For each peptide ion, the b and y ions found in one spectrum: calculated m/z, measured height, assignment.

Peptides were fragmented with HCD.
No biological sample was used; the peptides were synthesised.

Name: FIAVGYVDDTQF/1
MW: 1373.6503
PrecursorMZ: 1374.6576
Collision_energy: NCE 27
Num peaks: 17
261.160 33 b(2)
294.145 25 y(2)
332.197 96 b(3)
395.193 16 y(3)
431.265 34 b(4)
488.287 29 b(5)
625.246 12 y(5)
651.350 100 b(6)
724.315 26 y(6)
865.445 16 b(8)
887.378 14 y(7)
944.400 25 y(8)
980.472 21 b(9)
1043.468 22 y(9)
1081.520 19 b(10)
1114.505 17 y(10)
1209.579 9 b(11)

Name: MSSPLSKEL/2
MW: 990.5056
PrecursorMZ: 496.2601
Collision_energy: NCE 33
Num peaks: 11
132.102 31 y(1)
219.080 28 b(2)
306.112 10 b(3)
343.708 92 y(6)++
387.224 19 y(7)++
389.239 22 y(3)
476.271 54 y(4)
589.356 28 y(5)
686.408 100 y(6)
773.440 37 y(7)
860.472 39 y(8)

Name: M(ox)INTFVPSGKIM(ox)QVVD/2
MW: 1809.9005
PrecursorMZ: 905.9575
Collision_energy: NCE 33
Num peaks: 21
261.127 71 b(2)
375.170 72 b(3)
460.240 2 y(4)
476.217 41 b(4)
545.284 5 y(10)++
607.276 7 y(5)
623.286 24 b(5)
720.360 2 y(6)
722.354 18 b(6)
740.370 5 b(13)++
839.439 5 b(15)++
848.455 4 y(7)
905.476 10 y(8)
992.508 3 y(9)
1089.561 100 y(10)
1091.555 11 b(10)
1188.629 17 y(11)
1204.639 3 b(11)
1335.698 4 y(12)
1436.745 3 y(13)
1550.788 3 y(14)

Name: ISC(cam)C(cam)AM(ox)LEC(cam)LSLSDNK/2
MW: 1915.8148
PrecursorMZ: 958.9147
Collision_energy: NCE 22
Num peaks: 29
147.113 4 y(1)
201.123 3 b(2)
261.156 21 y(2)
361.154 6 b(3)
376.183 17 y(3)
463.215 64 y(4)
521.185 9 b(4)
576.299 24 y(5)
592.222 10 b(5)
663.331 62 y(6)
739.257 23 b(6)
776.415 18 y(7)
778.841 6 y(13)++
852.341 23 b(7)
858.857 100 y(14)++
902.373 37 y(15)++
936.445 61 y(8)
981.384 28 b(8)
1065.488 47 y(9)
1141.414 18 b(9)
1178.572 40 y(10)
1254.499 26 b(10)
1325.608 28 y(11)
1341.531 13 b(11)
1396.645 19 y(12)
1454.615 12 b(12)
1541.647 4 b(13)
1556.675 16 y(13)
1656.674 8 b(14)